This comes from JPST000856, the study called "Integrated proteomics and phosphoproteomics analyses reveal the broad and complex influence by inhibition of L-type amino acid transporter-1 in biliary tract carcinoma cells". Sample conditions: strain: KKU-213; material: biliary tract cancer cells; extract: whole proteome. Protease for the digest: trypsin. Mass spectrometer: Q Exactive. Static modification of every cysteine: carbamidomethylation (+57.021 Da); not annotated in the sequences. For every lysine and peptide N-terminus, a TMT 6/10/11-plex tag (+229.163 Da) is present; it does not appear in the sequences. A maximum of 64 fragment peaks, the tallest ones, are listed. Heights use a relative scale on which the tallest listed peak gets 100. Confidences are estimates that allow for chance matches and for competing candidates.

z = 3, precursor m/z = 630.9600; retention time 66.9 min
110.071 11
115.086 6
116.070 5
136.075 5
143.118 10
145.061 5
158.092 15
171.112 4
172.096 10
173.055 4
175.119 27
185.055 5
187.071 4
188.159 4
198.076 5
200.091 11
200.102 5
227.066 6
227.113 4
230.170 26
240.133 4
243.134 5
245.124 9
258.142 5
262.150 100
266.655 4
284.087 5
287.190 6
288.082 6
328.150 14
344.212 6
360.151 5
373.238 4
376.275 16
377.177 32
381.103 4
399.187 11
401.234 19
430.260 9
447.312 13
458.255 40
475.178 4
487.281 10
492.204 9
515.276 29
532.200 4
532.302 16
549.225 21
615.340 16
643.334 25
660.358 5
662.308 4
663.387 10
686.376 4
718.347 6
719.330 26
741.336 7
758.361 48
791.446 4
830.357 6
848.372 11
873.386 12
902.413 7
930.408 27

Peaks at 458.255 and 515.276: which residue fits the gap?
Delta = 57.021; match: glycine (G) (residue mass 57.021).

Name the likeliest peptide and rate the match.
1. GGGGGQDN(+0.98)GLEGLGN(+0.98)DSR, probability 99%

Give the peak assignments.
{"175.119": "y1", "262.150": "y2", "377.177": "y3", "492.204": "y4", "549.225": "y5", "662.308": "y6", "719.330": "y7", "848.372": "y8", "287.190": "b1", "344.212": "b2", "401.234": "b3", "458.255": "b4", "515.276": "b5", "643.334": "b6", "758.361": "b7", "873.386": "b8", "930.408": "b9", "158.092": "y1-NH3", "245.124": "y2-NH3", "360.151": "y3-NH3", "475.178": "y4-NH3", "532.200": "y5-NH3", "830.357": "y8-H2O", "741.336": "b7-NH3", "373.238": "a3", "430.260": "a4", "487.281": "a5", "615.340": "a6", "902.413": "a9", "143.118": "int GL-CO", "145.061": "int N(+0.98)G-CO", "171.112": "int GL", "173.055": "int N(+0.98)G", "187.071": "int EG", "243.134": "int LE", "288.082": "int DN(+0.98)G", "230.170": "cleaved tag"}

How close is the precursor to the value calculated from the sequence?
Taking 630.9591 as the calculated m/z, the error equals +1.5 ppm.